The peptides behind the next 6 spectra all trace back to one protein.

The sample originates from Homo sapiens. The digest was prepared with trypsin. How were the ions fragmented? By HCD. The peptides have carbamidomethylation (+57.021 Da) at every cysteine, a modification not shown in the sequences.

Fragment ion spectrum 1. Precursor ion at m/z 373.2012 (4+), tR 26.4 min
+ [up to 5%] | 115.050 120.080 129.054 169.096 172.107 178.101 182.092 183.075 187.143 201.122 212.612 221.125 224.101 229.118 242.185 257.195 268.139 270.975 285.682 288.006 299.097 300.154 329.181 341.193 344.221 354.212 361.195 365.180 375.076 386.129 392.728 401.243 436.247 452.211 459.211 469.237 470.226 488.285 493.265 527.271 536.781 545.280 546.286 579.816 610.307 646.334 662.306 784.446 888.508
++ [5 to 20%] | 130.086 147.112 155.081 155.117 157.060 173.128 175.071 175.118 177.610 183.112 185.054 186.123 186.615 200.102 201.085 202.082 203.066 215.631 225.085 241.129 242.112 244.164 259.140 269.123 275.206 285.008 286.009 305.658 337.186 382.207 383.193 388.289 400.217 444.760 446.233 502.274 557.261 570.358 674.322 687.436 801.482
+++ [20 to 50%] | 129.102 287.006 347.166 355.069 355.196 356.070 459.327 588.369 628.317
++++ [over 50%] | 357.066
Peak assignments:
* 129.102 = y1-H2O
* 130.086 = y1-NH3
* 147.112 = y1
* 172.107 = a2
* 182.092 = b2-H2O
* 183.075 = b2-NH3
* 200.102 = b2
* 257.195 = y2-H2O
* 259.140 = a3
* 269.123 = b3-H2O
* 275.206 = y2
* 285.682 = y5-H2O^2+
* 300.154 = internal VEA
* 344.221 = y6^2+
* 382.207 = b4-H2O
* 383.193 = b4-NH3
* 388.289 = y3
* 392.728 = y7-NH3^2+
* 400.217 = b4
* 401.243 = y7^2+
* 436.247 = y8-NH3^2+
* 444.760 = y8^2+
* 459.327 = y4
* 469.237 = b5-H2O
* 470.226 = b5-NH3
* 493.265 = y9-H2O^2+
* 502.274 = y9^2+
* 536.781 = y10-H2O^2+
* 570.358 = y5-H2O
* 588.369 = y5
* 687.436 = y6
* 784.446 = y7-NH3
* 801.482 = y7
* 888.508 = y8
Shortlist:
1) QASLSDSNVEALKK (99%)

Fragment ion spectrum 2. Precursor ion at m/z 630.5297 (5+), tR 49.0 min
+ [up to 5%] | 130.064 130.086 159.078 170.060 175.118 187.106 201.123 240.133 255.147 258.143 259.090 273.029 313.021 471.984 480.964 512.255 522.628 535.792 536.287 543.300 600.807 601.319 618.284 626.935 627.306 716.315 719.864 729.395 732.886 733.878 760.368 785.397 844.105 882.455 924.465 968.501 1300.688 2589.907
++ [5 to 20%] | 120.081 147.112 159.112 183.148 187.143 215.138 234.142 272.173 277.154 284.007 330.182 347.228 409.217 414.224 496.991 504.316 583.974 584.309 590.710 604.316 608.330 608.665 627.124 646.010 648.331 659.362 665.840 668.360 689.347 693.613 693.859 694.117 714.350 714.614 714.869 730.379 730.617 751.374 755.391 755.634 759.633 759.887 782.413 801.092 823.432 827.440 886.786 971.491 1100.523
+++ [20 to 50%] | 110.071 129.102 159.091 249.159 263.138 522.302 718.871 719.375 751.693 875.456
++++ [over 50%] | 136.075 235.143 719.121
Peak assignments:
* 110.071 = imm(H)
* 136.075 = imm(Y)
* 159.091 = imm(W)
* 175.118 = y1
* 249.159 = a2
* 277.154 = b2
* 330.182 = y5^2+
* 409.217 = y3
* 414.224 = y7^2+
* 522.302 = y4
* 535.792 = y10^2+
* 583.974 = y15^3+
* 584.309 = y15^3+ iso1
* 604.316 = y11^2+
* 626.935 = p-H2O^5+
* 627.124 = p-NH3^5+
* 646.010 = y17^3+
* 659.362 = y5
* 668.360 = y12^2+
* 732.886 = y13^2+
* 782.413 = y14^2+
* 827.440 = y7
* 875.456 = y15^2+
* 886.786 = y23^3+
* 924.465 = y24^3+
* 968.501 = y17^2+
* 971.491 = y9
* 1100.523 = b9
Shortlist:
1) IYTLEEHDVLSVWVEKHVGSPAHLAYR (99%)

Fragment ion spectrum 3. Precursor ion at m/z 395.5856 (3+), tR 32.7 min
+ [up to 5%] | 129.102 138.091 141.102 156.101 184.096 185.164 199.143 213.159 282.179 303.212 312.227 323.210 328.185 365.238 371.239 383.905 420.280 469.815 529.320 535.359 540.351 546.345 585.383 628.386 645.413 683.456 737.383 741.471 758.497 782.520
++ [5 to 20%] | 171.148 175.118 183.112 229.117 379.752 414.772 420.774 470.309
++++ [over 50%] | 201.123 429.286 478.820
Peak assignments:
* 129.102 = y1-H2O
* 171.148 = internal VV-CO
* 185.164 = internal LV-CO
* 199.143 = internal VV
* 201.123 = a2
* 213.159 = internal LV
* 229.117 = b2
* 303.212 = y2
* 312.227 = internal LVV
* 323.210 = y5^2+
* 328.185 = b3
* 371.239 = y6-NH3^2+
* 379.752 = y6^2+
* 420.280 = y7-H2O^2+
* 420.774 = y7-NH3^2+
* 429.286 = y7^2+
* 469.815 = y8-H2O^2+
* 470.309 = y8-NH3^2+
* 478.820 = y8^2+
* 529.320 = y4-NH3
* 535.359 = y9^2+
* 546.345 = y4
* 628.386 = y5-NH3
* 645.413 = y5
* 741.471 = y6-NH3
* 758.497 = y6
Shortlist:
1) DLVVLVSRRK (99%)

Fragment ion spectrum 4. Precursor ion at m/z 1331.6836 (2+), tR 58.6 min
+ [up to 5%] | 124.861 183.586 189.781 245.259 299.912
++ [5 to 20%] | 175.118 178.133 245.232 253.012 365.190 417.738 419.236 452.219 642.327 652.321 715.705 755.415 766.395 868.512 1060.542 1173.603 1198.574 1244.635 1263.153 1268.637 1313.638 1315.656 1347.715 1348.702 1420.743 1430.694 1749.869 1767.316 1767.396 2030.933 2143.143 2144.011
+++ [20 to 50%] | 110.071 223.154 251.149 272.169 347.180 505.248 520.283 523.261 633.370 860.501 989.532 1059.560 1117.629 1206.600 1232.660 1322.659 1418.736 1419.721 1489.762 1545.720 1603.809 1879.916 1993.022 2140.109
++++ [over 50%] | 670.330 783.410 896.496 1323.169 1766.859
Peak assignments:
* 110.071 = imm(H)
* 175.118 = y1
* 223.154 = a2
* 251.149 = b2
* 272.169 = y2
* 347.180 = b3-H2O
* 365.190 = b3
* 419.236 = y3
* 452.219 = b4
* 505.248 = b5-H2O
* 520.283 = y4
* 523.261 = b5
* 633.370 = y5
* 652.321 = b6-H2O
* 670.330 = b6
* 755.415 = a7
* 766.395 = b7-NH3
* 783.410 = b7
* 860.501 = y7
* 896.496 = b8
* 989.532 = y8
* 1059.560 = b9
* 1117.629 = y9
* 1173.603 = b10
* 1206.600 = y21^2+
* 1232.660 = y10
* 1244.635 = b11
* 1263.153 = y22^2+
* 1315.656 = b12
* 1322.659 = p-H2O^2+
* 1323.169 = p-NH3^2+
* 1347.715 = y11
* 1418.736 = y12
* 1430.694 = b13
* 1489.762 = y13
* 1545.720 = b14
* 1603.809 = y14
* 1749.869 = y15-NH3
* 1766.859 = y15
* 1993.022 = y17
* 2140.109 = y18
Shortlist:
1) HINSAFLIYNAADDKENLITFPR (99%)

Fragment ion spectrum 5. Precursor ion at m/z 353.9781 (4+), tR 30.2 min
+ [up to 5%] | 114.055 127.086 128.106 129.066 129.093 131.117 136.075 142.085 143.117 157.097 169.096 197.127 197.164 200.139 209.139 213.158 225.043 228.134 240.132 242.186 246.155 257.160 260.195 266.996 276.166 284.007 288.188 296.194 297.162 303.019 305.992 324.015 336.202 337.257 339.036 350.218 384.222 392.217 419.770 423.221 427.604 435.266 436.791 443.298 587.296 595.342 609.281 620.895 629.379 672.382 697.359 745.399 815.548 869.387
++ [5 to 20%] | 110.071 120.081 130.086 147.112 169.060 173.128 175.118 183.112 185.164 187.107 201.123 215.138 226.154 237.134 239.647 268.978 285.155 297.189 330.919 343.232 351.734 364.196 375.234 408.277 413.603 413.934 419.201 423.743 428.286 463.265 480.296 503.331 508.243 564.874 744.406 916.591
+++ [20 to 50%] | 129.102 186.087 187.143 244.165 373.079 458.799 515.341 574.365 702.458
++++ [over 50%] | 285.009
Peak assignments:
* 129.102 = a2
* 157.097 = b2
* 175.118 = y1
* 257.160 = a3
* 276.166 = y2
* 285.155 = b3
* 343.232 = internal TIK
* 351.734 = y6^2+
* 375.234 = y3
* 384.222 = b4
* 408.277 = y7^2+
* 458.799 = y8^2+
* 503.331 = y4
* 515.341 = y9^2+
* 564.874 = y10^2+
* 574.365 = y5
* 702.458 = y6
* 815.548 = y7
* 916.591 = y8
Shortlist:
1) VGQVITIKAKVTR (99%)

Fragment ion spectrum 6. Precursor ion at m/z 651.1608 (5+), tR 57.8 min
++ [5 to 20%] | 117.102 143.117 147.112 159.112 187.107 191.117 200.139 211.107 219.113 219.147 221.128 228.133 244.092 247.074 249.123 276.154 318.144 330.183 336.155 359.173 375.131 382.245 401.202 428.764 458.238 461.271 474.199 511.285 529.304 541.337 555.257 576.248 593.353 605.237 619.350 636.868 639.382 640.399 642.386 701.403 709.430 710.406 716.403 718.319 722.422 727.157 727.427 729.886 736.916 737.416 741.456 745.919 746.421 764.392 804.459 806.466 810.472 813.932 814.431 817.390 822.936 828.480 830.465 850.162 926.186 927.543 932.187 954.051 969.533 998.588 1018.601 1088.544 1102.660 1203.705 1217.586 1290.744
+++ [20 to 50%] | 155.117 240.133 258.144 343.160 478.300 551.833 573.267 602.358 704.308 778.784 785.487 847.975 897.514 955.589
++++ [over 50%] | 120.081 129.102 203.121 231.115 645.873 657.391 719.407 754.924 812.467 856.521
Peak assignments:
* 120.081 = imm(F)
* 129.102 = y1-H2O
* 147.112 = y1
* 159.112 = internal VS-CO
* 187.107 = internal VS
* 191.117 = internal AF-CO
* 200.139 = internal AK
* 203.121 = a2
* 219.113 = internal AF
* 221.128 = internal TF-CO
* 228.133 = internal VQ
* 231.115 = b2
* 244.092 = internal QD
* 247.074 = internal DM
* 249.123 = internal TF
* 258.144 = y2-H2O
* 276.154 = y2
* 318.144 = internal FST-H2O
* 330.183 = b3
* 336.155 = internal FST
* 343.160 = internal VQD
* 359.173 = internal MVQ
* 375.131 = internal QDM
* 382.245 = internal KPVG
* 401.202 = internal TGIE
* 428.764 = y8^2+
* 458.238 = b4
* 461.271 = y4
* 474.199 = internal MVQD
* 478.300 = y9^2+
* 511.285 = internal PVGKE
* 551.833 = y10^2+
* 555.257 = b5-H2O
* 573.267 = b5
* 593.353 = y11-H2O^2+
* 602.358 = y11^2+
* 636.868 = y12-H2O^2+
* 639.382 = y6-H2O
* 645.873 = y12^2+
* 657.391 = y6
* 704.308 = b6
* 710.406 = y13-H2O^2+
* 719.407 = y13^2+
* 729.886 = b13^2+
* 745.919 = y14-H2O^2+
* 746.421 = y14-H2O^2+ iso1
* 754.924 = y14^2+
* 778.784 = y22^3+
* 785.487 = y7
* 804.459 = y15^2+
* 812.467 = y23^3+
* 813.932 = b15-H2O^2+
* 814.431 = b15-H2O^2+ iso1
* 817.390 = b7
* 822.936 = b15^2+
* 847.975 = y16^2+
* 850.162 = y24^3+
* 856.521 = y8
* 897.514 = y17^2+
* 932.187 = y26^3+
* 954.051 = y18^2+
* 955.589 = y9
* 1088.544 = b10
* 1102.660 = y10
* 1203.705 = y11
* 1217.586 = b11
* 1290.744 = y12
Shortlist:
1) VMVQDMLTGIEKLVSVAFSTFVAKPVGKEK (99%)

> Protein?
Acetyl-coenzyme A thioesterase (ACOT12, Q8WYK0).

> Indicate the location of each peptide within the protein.
VGQVITIKAKVTR (67-79), VMVQDMLTGIEKLVSVAFSTFVAKPVGKEK (91-120), HINSAFLIYNAADDKENLITFPR (280-302), QASLSDSNVEALKK (348-361), IYTLEEHDVLSVWVEKHVGSPAHLAYR (379-405), DLVVLVSRRK (450-459).

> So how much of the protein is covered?
In residues: 117 of 555, or 21%.